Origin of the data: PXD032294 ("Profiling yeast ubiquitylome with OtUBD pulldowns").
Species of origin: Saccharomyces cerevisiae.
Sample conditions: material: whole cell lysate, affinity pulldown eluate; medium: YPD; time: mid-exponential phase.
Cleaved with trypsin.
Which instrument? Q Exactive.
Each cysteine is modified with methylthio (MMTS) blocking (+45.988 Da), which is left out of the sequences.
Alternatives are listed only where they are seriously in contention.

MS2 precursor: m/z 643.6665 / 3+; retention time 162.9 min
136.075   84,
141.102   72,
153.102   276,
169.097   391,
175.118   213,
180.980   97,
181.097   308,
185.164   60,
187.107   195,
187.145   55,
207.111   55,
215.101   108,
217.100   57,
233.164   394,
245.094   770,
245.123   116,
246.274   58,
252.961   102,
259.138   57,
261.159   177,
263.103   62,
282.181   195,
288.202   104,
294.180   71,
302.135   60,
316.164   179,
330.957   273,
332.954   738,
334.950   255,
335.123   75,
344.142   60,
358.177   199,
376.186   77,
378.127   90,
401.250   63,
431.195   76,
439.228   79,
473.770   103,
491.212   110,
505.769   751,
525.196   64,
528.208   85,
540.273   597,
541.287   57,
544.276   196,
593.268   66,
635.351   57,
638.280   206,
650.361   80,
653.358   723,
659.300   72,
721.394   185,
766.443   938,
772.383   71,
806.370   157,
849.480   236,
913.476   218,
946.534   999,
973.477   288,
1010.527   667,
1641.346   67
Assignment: FLDDFPAIPM(+15.99)ILTYTR (high, 99%)
Monoisotopic mass: 1927.9754 Da | Matched intensity: 67% | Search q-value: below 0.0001 | Source protein: Mevalonate kinase (ERG12, P07277) | Species: Saccharomyces cerevisiae | Measured neutral mass: 1927.978 Da | Order not fixed by the main ion series: F1-L2, P6-A7, Y14-T15
Peaks accounted for: 946.534 y8-CH4SO, 766.443 y6, 245.094 internal PM(+15.99), 505.769 y8²⁺, 653.358 y5, 1010.527 y8, 540.273 y4, 233.164 a2, 169.097 internal PA, 849.480 y7-CH4SO, 913.476 y7, 175.118 y1, 638.280 b5, 358.177 b3-H2O, 282.181 internal PAI, 316.164 internal FPA, 261.159 b2, 806.370 b7, 491.212 b4, 473.770 y8-CH4SO²⁺, 378.127 internal DDF, 136.075 imm. Y, 439.228 y3, 376.186 b3, 141.102 internal PA-CO, 263.103 internal DF, 344.142 internal LDD, 217.100 internal PM(+15.99)-CO, 259.138 y2-NH3, 635.351 y5-H2O